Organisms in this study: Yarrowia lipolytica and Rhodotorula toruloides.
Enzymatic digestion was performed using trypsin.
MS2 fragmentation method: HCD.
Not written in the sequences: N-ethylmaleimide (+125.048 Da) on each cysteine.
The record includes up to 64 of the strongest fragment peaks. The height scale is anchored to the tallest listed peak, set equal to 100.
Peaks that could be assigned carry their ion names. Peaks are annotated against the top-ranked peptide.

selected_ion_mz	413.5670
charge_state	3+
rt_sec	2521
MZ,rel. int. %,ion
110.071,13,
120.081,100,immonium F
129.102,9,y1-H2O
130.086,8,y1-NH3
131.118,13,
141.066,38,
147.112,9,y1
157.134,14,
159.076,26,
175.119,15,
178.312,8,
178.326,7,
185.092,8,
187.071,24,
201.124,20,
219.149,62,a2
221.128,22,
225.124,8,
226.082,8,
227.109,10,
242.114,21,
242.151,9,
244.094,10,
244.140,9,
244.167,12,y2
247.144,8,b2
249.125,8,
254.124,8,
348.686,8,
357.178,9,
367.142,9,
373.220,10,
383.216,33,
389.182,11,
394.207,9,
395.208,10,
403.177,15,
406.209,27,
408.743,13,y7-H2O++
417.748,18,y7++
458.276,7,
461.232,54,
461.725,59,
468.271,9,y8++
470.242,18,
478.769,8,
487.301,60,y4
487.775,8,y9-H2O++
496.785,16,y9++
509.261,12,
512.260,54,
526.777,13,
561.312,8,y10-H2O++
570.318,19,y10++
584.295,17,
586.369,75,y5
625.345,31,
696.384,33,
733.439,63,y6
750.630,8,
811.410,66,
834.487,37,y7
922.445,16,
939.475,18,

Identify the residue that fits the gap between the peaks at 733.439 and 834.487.
The gap comes to 101.048. The residue that fits is threonine (T), residue mass 101.048.

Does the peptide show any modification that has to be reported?
No.

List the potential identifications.
VFGTTFVSRPK
Chance of being right: 99%
Probable second peptide in the scan: ADLQDAIEHAR/3 at m/z 413.54, with 175.119 y1; 187.071 b2; 383.216 y3; 512.260 y4; 625.345 y5; 696.384 y6; 811.410 y7; 939.475 y8